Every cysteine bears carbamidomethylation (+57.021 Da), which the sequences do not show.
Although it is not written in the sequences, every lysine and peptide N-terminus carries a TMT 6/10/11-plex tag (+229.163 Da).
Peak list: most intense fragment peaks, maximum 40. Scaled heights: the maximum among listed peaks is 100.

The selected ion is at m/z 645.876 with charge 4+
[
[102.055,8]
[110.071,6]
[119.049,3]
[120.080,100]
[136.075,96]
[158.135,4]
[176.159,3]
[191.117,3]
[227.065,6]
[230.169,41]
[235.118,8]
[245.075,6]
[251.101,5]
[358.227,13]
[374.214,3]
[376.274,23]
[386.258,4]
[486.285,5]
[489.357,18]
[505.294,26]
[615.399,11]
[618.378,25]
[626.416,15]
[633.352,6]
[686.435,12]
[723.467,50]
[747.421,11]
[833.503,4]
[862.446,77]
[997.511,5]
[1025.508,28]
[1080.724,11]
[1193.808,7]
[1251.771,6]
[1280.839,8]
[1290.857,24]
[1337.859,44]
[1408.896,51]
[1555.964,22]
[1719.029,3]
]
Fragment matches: y(1)+ 376.274, y(2)+ 489.357, y(3)+ 626.416, y(4)+ 723.467, y(5)+ 1080.724, y(6)+ 1193.808, y(7)+ 1280.839, y(8)+ 1337.859, y(9)+ 1408.896, y(10)+ 1555.964, y(11)+ 1719.029, b(1)+ 358.227, b(2)+ 505.294, b(3)+ 618.378, b(4)+ 747.421, b(5)+ 862.446, b(6)+ 1025.508, a(6)+ 997.511, int ED-H2O 227.065, int PH 235.118, int ED 245.075, int GSLK 615.399, imm(E) 102.055, imm(H) 110.071, imm(F) 120.080, imm(Y) 136.075, tag ion 230.169
Sequence: QFLEDYFAGSLKPHIK
Match confidence: very strong, 99%
Modified residues: only the fixed ones; Elemental formula: C114[13C]12H193N24[15N]3O30; Calculated monoisotopic mass: 2579.4720 Da; Intensity explained: 89%; Bond coverage: 15 of 15; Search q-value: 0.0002; Source protein: Protein disulfide-isomerase (NEMVEDRAFT_v1g218982, A7SXD7); Residues whose order the peaks leave open: none

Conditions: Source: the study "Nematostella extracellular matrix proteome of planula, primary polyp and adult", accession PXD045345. The sample was obtained from Nematostella vectensis. Sample conditions: material: decellularized mesoglea (extracellular matrix). Protein digestion was performed with trypsin. Instrument of acquisition: Q Exactive.